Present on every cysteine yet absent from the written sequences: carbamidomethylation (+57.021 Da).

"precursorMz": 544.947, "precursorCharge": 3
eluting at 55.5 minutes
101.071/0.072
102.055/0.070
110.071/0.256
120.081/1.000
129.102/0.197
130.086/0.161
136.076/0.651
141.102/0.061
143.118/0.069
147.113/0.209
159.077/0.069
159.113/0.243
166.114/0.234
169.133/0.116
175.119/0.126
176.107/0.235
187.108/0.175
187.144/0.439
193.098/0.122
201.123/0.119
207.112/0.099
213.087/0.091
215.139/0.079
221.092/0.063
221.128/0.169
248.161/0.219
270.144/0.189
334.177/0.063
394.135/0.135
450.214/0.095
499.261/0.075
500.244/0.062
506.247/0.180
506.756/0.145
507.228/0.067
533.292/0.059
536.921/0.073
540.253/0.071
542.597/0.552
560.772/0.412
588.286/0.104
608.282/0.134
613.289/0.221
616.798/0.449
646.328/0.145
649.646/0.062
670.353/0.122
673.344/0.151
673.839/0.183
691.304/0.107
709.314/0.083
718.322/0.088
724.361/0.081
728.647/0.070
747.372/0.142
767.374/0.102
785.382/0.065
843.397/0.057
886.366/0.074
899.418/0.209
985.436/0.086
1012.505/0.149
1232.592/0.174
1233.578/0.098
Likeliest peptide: VSTIGYLNDHDAVTK (very strong, 99%)
Matched intensity: 42% | Backbone bonds with an ion: 13 of 14 | Species: Homo sapiens | Measured neutral mass: 1631.819 Da
Fragment ions: 136.08 (imm(Y)); 616.80 (y11++); 110.07 (imm(H)); 159.11 (a2); 248.16 (y2); 899.42 (y8); 147.11 (y1); 129.10 (y1-H2O); 270.14 (b3-H2O); 187.11 (b2); 1232.59 (y11); 130.09 (y1-NH3); 673.34 (y12++); 1012.51 (y9); 506.76 (y9++); 608.28 (b11++); 670.35 (y6); 201.12 (y4-NH3++); 588.29 (y10++); 767.37 (y14++); 450.21 (y8++); 785.38 (y7); 334.18 (internal IGY); 533.29 (y5)

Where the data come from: Source species: Homo sapiens. Conditions of this sample: method: Q Exactive, LC-MS/MS. The digestion used trypsin. The peptide ions were fragmented by HCD.